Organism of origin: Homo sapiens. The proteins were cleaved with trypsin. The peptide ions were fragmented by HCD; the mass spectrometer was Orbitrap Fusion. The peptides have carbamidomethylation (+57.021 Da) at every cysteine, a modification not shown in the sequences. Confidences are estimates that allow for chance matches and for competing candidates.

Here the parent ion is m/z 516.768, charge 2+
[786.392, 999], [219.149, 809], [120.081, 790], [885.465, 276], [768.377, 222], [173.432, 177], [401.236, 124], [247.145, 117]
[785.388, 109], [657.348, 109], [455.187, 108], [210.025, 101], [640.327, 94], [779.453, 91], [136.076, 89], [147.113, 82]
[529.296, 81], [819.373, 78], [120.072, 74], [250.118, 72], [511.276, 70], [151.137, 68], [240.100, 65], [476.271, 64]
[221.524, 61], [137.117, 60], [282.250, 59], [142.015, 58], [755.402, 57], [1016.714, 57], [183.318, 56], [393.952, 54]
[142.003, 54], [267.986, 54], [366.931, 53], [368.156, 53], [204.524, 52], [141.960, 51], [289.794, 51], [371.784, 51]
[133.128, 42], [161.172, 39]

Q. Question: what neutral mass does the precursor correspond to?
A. First m/z − 1.00728, then × 2: 1031.521 Da.

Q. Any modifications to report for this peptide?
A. Yes (a SILAC label on K8).

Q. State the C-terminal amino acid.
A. That is lysine (K).

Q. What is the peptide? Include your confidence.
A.
* FVEQQSYK(+4)	very strong

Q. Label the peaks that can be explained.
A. 786.39: y6, 219.15: a2, 120.08: imm F, 885.47: y7, 768.38: y6-H2O, 401.24: y3, 247.15: b2, 657.35: y5, 640.33: y5-NH3, 136.08: imm Y, 529.30: y4, 511.28: y4-H2O, 151.14: y1, 133.13: y1-H2O

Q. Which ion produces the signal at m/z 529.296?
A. The ion observed at m/z 529.296 is y4. It represents the last 4 residues (QSYK), charge 1+.

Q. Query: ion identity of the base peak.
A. m/z 786.392 = y6; the last 6 residues (EQQSYK), charge 1+.

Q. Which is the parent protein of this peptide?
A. Protein SCAF11 (SCAF11, Q99590), residues 1117 to 1124.

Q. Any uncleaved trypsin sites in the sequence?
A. No missed sites.